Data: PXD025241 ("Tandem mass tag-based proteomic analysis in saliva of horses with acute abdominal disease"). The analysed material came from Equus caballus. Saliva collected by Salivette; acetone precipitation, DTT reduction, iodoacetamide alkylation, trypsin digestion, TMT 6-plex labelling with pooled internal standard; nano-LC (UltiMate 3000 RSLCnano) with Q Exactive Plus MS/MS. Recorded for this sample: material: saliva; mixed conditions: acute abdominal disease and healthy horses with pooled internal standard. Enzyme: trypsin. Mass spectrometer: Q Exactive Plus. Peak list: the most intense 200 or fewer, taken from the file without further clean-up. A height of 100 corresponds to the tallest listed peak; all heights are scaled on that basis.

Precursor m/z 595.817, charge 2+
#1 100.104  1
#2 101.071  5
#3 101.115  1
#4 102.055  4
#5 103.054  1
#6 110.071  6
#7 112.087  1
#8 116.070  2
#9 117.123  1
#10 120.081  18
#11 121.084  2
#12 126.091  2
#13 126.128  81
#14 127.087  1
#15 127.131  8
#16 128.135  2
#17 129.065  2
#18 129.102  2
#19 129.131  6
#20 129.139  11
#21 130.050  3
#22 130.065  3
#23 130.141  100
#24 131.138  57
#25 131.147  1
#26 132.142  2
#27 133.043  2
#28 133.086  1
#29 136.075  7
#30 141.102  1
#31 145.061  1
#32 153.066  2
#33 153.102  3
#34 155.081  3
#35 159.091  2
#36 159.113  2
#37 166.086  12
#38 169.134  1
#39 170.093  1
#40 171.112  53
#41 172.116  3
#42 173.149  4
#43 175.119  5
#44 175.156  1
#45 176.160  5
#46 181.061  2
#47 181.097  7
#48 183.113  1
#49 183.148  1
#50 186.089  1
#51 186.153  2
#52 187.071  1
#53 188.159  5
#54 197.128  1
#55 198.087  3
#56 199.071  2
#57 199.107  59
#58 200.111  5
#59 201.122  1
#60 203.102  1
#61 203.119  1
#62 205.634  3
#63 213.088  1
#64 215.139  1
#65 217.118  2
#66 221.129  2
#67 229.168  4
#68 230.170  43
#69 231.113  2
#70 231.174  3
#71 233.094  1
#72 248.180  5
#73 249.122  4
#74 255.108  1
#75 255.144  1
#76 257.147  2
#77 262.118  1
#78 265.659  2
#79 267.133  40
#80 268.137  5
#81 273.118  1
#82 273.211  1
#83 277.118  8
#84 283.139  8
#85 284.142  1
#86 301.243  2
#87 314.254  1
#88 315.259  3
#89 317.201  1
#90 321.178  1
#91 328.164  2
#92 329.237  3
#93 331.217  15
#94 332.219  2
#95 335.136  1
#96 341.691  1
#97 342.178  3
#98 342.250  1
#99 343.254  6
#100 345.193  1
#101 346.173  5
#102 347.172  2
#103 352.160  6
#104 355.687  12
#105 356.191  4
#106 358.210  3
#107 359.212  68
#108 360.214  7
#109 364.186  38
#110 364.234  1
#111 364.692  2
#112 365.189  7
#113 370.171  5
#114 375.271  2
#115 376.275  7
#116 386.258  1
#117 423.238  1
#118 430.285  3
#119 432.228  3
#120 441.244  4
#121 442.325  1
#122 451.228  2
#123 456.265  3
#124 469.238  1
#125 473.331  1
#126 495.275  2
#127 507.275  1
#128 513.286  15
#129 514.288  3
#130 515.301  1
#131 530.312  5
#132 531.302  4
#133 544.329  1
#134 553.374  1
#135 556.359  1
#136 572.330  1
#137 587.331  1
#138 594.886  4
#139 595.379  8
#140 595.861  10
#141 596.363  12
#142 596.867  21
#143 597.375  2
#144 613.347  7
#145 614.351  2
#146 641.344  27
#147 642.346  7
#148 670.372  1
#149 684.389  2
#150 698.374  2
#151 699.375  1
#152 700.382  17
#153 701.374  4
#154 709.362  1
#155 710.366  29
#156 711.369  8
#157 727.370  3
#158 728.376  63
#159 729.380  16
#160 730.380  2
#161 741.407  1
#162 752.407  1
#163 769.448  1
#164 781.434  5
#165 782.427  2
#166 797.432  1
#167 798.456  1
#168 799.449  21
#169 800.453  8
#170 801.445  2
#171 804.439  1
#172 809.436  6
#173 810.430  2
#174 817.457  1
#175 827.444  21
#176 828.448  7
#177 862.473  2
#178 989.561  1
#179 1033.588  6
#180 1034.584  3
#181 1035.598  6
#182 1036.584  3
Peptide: (+229.16)-EPGQSVPTF (firm, 99%)
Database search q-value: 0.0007; Observed mass: 1189.619 Da; Stretches of unproven order: none
Identified fragments: 101.071 -> imm. Q | 102.055 -> imm. E | 120.081 -> imm. F | 121.084 -> imm. F 13C | 126.128 -> tag reporter | 127.087 -> internal PG-CO | 127.131 -> tag reporter | 128.135 -> tag reporter | 129.131 -> tag reporter | 129.139 -> tag reporter | 130.141 -> tag reporter | 131.138 -> tag reporter | 131.147 -> tag reporter | 132.142 -> tag reporter 13C | 155.081 -> internal PG | 166.086 -> y1 | 169.134 -> internal VP-CO | 171.112 -> internal PT-CO | 172.116 -> internal PT-CO 13C | 181.097 -> internal PT-H2O | 197.128 -> internal VP | 199.107 -> internal PT | 200.111 -> internal PT 13C | 230.170 -> intact tag | 231.174 -> intact tag 13C | 249.122 -> y2-H2O | 255.108 -> internal GQS-H2O | 267.133 -> y2 | 268.137 -> y2 13C | 273.118 -> internal GQS | 283.139 -> internal PGQ | 284.142 -> internal PGQ 13C | 331.217 -> a1 | 332.219 -> a1 13C | 346.173 -> y3-H2O | 359.212 -> b1 | 360.214 -> b1 13C | 364.186 -> y3 | 365.189 -> y3 13C | 370.171 -> internal PGQS | 456.265 -> b2 | 469.238 -> internal PGQSV | 495.275 -> b3-H2O | 513.286 -> b3 | 514.288 -> b3 13C | 613.347 -> a4 | 614.351 -> a4 13C | 641.344 -> b4 | 642.346 -> b4 13C | 700.382 -> a5 | 710.366 -> b5-H2O | 711.369 -> b5-H2O 13C | 728.376 -> b5 | 729.380 -> b5 13C | 730.380 -> b5 13C2 | 799.449 -> a6 | 800.453 -> a6 13C | 809.436 -> b6-H2O | 827.444 -> b6 | 828.448 -> b6 13C